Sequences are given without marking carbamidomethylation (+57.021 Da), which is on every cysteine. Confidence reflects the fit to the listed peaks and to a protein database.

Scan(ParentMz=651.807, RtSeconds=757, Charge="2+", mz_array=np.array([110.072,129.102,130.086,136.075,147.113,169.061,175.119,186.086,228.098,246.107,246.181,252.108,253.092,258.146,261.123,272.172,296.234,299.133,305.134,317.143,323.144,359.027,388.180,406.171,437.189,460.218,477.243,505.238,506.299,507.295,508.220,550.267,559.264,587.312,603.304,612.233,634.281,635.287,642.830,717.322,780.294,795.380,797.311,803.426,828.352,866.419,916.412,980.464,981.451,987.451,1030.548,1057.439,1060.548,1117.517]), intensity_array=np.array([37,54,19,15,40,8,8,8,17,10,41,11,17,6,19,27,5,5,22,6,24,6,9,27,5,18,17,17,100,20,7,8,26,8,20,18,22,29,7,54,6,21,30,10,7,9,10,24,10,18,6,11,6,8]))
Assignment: GQHNASSDPYVK
Confidence: very high
Modified residues: none
Calculated monoisotopic mass: 1301.6000 Da
Matched intensity: 60%
Bond coverage: 7 of 11
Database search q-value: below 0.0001
Protein's organism: Nasonia vitripennis
Fragment annotation: 110.072 (imm H); 129.102 (y1-H2O); 130.086 (y1-NH3); 136.075 (imm Y); 147.113 (y1); 169.061 (b2-NH3); 186.086 (b2); 228.098 (internal ASS-H2O); 246.107 (internal ASS); 246.181 (y2); 252.108 (internal HN); 261.123 (internal PY); 305.134 (b3-H2O); 323.144 (b3); 437.189 (b4); 506.299 (y4); 508.220 (b5); 550.267 (y10-H2O 2+); 559.264 (y10 2+); 603.304 (y5-H2O); 780.294 (b8-NH3); 795.380 (y7); 797.311 (b8); 866.419 (y8); 980.464 (y9); 1057.439 (b10); 1117.517 (y10)

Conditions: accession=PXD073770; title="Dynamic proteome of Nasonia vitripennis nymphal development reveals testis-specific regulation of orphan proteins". Organism of origin: Nasonia vitripennis. Peptides were generated by digestion with trypsin. Spectra were acquired on Q Exactive HF.